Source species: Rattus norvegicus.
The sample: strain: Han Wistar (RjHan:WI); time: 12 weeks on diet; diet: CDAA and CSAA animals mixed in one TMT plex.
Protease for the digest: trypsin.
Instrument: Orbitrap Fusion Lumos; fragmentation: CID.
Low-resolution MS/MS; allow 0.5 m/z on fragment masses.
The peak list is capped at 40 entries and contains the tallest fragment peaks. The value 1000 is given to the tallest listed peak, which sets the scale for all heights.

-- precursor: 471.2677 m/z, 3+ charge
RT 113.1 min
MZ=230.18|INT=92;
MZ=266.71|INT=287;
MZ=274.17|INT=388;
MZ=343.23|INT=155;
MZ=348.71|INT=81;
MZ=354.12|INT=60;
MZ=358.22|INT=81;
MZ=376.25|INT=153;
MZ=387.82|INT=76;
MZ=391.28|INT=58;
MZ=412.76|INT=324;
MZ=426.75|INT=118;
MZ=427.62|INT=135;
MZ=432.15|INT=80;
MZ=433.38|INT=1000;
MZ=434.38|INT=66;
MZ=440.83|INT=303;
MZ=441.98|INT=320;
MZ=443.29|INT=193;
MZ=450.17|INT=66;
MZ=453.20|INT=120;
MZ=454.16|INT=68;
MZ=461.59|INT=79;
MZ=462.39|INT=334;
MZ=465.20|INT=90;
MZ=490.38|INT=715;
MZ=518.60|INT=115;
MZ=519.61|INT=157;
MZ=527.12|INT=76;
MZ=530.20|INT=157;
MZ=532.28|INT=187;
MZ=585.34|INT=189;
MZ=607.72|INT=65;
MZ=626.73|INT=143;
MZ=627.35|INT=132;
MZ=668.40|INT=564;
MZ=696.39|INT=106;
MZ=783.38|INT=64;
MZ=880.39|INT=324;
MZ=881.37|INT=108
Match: [Acetyl]-AEMRPGPVVGK[TMT6plex] [0.99]
Mods: acetylation on the N-terminus and a TMT 6/10/11-plex tag on K11; Chemical formula: C59[13C]4H107N16[15N]O17S; Mass error: -3.1 ppm; Intensity explained: 57%; Bonds covered: 8 of 10; Taxon: Rattus norvegicus; Precursor neutral mass: 1410.781 Da; Residues the ladder does not order: A1-E2, G6-P7
Fragment ions: 266.71 -> y3(2+) | 358.22 -> y1-H2O | 376.25 -> y1 | 391.28 -> b7(2+) | 433.38 -> y2 | 434.38 -> y2 iso1 | 440.83 -> b8(2+) | 441.98 -> y7(2+) | 465.20 -> prec-H2O(3+) | 490.38 -> b9(2+) | 518.60 -> b10(2+) | 519.61 -> y8(2+) | 530.20 -> b4 | 532.28 -> y3 | 585.34 -> y9(2+) | 627.35 -> b5 | 880.39 -> b8 | 881.37 -> b8 iso1